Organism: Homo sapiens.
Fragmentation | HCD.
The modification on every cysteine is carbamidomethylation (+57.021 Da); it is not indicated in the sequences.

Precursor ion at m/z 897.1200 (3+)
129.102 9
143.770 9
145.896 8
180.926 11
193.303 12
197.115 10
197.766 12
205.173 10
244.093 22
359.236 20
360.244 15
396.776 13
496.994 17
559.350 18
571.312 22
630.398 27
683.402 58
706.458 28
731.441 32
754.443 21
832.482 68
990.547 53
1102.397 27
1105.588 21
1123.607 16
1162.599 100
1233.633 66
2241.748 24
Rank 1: KLVQDVANNTNEEAGDGTTTATVLAR with an M+1 precursor
Match probability: 0.90
Next best: -
Modified residues: none | Molecular formula: C110H186N34O44 | Calculated monoisotopic mass: 2687.3362 Da | Bond coverage: 11 of 25 | Protein match: 60 kDa heat shock protein, mitochondrial (HSPD1, P10809) | Taxon: Homo sapiens | Residues the ladder does not order: K1-V6, N8-E13, G17-T18, T22-V23, L24-R26
Ions assigned: 1162.599 [y12] | 832.482 [y8] | 1233.633 [y13] | 683.402 [b6] | 990.547 [y10] | 731.441 [y7] | 630.398 [y6] | 244.093 [int QD] | 754.443 [b7] | 1105.588 [y11] | 359.236 [y3] | 559.350 [y5]